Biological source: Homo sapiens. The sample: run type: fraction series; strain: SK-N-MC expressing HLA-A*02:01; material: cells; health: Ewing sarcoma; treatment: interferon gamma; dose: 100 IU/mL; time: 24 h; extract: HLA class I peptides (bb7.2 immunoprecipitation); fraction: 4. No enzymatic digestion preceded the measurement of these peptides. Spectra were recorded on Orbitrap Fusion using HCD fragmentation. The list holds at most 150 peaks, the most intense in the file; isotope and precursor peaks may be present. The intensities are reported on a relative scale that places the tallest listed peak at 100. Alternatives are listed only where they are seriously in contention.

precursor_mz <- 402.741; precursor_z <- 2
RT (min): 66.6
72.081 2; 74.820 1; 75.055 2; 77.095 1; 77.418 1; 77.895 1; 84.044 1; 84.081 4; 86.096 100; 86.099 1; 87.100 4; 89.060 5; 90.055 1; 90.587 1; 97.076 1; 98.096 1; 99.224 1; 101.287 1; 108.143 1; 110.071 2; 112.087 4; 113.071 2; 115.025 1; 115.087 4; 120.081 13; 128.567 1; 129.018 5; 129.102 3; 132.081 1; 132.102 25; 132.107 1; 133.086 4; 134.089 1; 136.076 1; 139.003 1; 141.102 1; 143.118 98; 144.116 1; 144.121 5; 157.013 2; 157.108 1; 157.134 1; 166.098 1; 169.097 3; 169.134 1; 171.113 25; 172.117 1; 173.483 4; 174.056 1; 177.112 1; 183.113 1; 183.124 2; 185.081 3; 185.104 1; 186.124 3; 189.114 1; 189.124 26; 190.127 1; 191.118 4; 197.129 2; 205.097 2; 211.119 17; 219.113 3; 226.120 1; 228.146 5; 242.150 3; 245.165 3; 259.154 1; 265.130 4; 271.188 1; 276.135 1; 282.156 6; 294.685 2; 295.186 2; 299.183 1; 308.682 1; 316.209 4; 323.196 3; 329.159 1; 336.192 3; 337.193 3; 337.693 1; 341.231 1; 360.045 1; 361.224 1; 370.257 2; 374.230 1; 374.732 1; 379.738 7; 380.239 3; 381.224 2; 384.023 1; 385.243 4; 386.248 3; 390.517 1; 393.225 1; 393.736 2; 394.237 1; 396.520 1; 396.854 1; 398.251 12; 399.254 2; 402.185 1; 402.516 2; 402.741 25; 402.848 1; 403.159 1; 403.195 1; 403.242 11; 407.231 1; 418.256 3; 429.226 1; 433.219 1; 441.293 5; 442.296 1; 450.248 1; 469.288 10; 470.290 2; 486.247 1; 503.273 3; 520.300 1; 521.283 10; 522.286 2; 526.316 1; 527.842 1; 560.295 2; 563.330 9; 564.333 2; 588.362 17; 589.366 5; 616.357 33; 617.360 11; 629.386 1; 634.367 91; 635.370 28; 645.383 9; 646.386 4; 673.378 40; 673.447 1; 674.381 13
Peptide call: GLARAFGI [high, 99%]
Modified residues: none
Elemental formula: C37H61N11O9
Theoretical neutral mass: 803.4654 Da
Intensity explained: 77%
Bond coverage: 7 of 7
Residues whose order the peaks leave open: none
Peak assignments:
86.096	Imm-L/I
143.118	a2
634.367	y6
673.378	b7
616.357	b6
635.370	y6 iso1
189.124	y2
171.113	b2
402.741	prec 2+
132.102	y1
588.362	a6
674.381	b7 iso1
120.081	Imm-F
398.251	b4
617.360	b6 iso1
469.288	b5
645.383	a7
563.330	y5
228.146	internal AR
441.293	a5
589.366	a6 iso1
144.121	a2 iso1
87.100	Imm-L/I iso1
191.118	b4-NH3 2+
646.386	a7 iso1
112.087	Imm-R-NH3
336.192	y3
242.150	b3
219.113	internal AF
393.736	prec-H2O 2+
205.097	internal FG
564.333	y5 iso1
470.290	b5 iso1
370.257	a4
399.254	b4 iso1
381.224	b4-NH3
407.231	y4
374.230	y7 2+
172.117	b2 iso1
190.127	y2 iso1
394.237	prec-H2O 2+ iso1
442.296	a5 iso1
341.231	internal LAR
299.183	internal ARA
276.135	internal AFG
308.682	b6 2+